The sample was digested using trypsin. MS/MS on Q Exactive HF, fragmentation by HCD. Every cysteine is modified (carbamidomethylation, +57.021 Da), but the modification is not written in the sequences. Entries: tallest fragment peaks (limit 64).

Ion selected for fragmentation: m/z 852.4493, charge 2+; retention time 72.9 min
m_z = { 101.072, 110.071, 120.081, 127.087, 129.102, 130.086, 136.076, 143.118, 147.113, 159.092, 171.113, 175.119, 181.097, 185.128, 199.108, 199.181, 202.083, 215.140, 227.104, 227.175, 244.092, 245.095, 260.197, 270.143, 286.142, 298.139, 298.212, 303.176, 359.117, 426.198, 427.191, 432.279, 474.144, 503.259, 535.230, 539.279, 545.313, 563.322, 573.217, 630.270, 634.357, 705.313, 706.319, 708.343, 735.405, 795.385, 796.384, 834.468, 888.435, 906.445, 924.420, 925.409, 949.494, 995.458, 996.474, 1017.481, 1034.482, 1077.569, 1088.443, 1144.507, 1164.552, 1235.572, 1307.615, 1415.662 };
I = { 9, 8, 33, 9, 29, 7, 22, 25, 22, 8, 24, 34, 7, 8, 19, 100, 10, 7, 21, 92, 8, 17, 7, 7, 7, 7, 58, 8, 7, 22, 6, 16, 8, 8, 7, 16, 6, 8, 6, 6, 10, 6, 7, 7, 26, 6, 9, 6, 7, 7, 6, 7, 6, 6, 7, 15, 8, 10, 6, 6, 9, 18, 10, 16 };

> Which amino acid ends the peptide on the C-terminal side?
Lysine, symbol K.

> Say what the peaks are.
101.072 (imm(Q)), 129.102 (y1-18), 130.086 (y1-17), 143.118 (int. AV-28), 147.113 (y1), 171.113 (int. AV), 185.128 (int. IA), 199.181 (a2), 227.175 (b2), 244.092 (int. DQ), 260.197 (y2), 298.212 (b3), 359.117 (int. DDQ), 432.279 (y4), 474.144 (int. DDQD), 539.279 (y10(2+)), 545.313 (y5-18), 563.322 (y5), 634.357 (y6), 735.405 (y7), 834.468 (y8), 949.494 (y9), 1077.569 (y10), 1307.615 (y12)

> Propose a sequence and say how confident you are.
LIAVDDQDVTAMTAIK
Est. probability: 0.99